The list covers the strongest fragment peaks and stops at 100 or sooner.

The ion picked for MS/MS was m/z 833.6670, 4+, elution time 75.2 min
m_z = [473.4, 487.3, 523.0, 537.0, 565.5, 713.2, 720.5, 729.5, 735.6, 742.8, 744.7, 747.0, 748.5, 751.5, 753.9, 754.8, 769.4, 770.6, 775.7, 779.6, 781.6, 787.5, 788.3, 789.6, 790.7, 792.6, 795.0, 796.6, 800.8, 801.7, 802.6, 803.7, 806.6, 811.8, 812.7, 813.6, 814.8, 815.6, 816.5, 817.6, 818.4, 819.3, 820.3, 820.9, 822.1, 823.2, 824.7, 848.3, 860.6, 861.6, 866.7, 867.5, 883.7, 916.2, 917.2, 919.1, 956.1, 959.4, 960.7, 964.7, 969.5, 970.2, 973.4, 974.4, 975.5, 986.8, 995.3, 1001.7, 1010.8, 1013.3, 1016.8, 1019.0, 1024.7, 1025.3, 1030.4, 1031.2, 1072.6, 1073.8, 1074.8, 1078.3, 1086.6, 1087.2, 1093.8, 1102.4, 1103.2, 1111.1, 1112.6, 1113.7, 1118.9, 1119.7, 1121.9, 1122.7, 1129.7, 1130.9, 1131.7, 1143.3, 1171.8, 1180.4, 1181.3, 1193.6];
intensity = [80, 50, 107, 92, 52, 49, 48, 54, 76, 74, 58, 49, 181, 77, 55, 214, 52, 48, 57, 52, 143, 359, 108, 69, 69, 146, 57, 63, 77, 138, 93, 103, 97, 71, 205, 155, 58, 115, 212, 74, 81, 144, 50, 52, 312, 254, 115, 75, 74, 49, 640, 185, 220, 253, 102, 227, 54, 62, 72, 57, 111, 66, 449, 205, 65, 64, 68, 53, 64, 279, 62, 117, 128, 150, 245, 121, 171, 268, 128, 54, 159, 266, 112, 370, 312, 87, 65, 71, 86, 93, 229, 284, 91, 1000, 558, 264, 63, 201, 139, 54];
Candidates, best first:
- LM(ox)DGKEIGIVGGSNNVSSQIENQLADIDKDR - good
Elemental formula: C137H231N41O53S
Theoretical neutral mass: 3330.6362 Da
Precursor mass error: +0.8 ppm
Share of listed intensity explained: 28%
Protein: Cell wall binding protein cwp2 (cwp2, Q183M5)
Organism: Clostridioides difficile
Precursor neutral mass: 3330.639 Da
Order not shown by the fragments: L1-I9, G12-S13, S17-R31
Identified fragments:
y21^2+: 1130.9
y15^2+: 866.7
b9 or y17^2+: 973.4
y20^2+: 1102.4
y22^3+: 787.5
y16^2+: 916.2
y18^2+: 1030.4
y22^2+: 1180.4
b10: 1072.6
b10^2+: 537.0
b11: 1129.7
b15^2+: 751.5
b11-17: 1112.6

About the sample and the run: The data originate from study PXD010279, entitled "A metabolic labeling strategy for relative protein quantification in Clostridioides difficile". The sample was obtained from Clostridioides difficile 630. Sample details: strain: 630Δerm; material: cells; extract: cytosolic protein fraction; medium: brain heart infusion (BHI) complex medium; time: early stationary phase; internal standard: 15N-labelled cells grown on 15N-CDCM. The digesting enzyme was trypsin. MS/MS on LTQ Orbitrap Velos, fragmentation by CID. Fragment tolerance: 0.5 m/z.